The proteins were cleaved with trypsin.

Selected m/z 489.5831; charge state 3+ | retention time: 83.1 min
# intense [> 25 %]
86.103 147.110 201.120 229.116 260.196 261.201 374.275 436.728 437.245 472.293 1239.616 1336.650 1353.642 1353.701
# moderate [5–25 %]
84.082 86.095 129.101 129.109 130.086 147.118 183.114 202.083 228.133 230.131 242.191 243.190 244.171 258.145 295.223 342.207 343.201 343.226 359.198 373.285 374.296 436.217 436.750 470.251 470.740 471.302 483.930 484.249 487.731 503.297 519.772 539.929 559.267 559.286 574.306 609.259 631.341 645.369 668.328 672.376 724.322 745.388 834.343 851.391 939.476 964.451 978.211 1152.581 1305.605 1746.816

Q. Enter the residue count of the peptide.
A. Residues: 13.

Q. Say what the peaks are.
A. K-NH3 immonium (84.082); L/I immonium (86.095); y1-H2O (129.101); y1-NH3 (130.086); y1 (147.110); b2 (228.133); y2-H2O (258.145); y9 2+ (519.772); y6 (631.341); y12-H2O 2+ (668.328); y7 (745.388); y8 (939.476); b9 (964.451); y10 (1152.581); y11 (1239.616); y12-NH3 (1336.650); y12 (1353.642)

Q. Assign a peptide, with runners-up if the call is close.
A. INSNVH(cam)NGAINEK
Confidence: 0.90
Could also be: none

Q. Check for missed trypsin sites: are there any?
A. Zero.